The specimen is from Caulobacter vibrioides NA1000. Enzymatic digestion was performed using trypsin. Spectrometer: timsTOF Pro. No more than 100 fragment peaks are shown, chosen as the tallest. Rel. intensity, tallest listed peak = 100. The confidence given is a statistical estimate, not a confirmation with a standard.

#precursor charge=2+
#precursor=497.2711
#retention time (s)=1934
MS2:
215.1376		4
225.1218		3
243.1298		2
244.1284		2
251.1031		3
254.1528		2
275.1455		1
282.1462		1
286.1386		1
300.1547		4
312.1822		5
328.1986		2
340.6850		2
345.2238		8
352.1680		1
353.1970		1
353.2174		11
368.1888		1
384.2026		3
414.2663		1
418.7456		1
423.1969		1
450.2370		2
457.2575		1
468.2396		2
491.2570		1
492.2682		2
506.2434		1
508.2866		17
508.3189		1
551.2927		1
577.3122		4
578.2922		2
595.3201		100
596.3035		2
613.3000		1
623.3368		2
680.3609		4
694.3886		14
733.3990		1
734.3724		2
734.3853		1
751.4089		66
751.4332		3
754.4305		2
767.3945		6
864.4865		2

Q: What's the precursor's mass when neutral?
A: From (m/z − 1.00728) × 2 we get 992.528 Da.

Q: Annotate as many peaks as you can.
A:
- y3 +LGR, 345.2238
- y4 +Y, 508.2866
- y5 +S, 595.3201
- y6 +V, 694.3886
- y7 +G, 751.4089
- y8 +L, 864.4865
- b2 +EL, 243.1298
- b3 +G, 300.1547
- y3-NH3, 328.1986
- y4-NH3, 491.2570
- y5-H2O, 577.3122
- y5-NH3, 578.2922
- y7-H2O, 733.3990
- y7-NH3, 734.3853
- b2-H2O, 225.1218
- b3-H2O, 282.1462
- b5-H2O, 468.2396
- a2, 215.1376
- int GVS, 244.1284
- int SY, 251.1031

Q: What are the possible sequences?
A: ELGVSYLGR (99%)

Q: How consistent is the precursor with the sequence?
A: Theoretical m/z 497.2718; mass error -1.5 ppm.

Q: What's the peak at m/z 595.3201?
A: The ion y5 gives the peak at m/z 595.3201; it corresponds to the last 5 residues (SYLGR), charge 1+.

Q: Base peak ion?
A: At m/z 595.3201: y5, corresponding to the last 5 residues (SYLGR), charge 1+.

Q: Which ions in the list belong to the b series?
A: b2 and b3.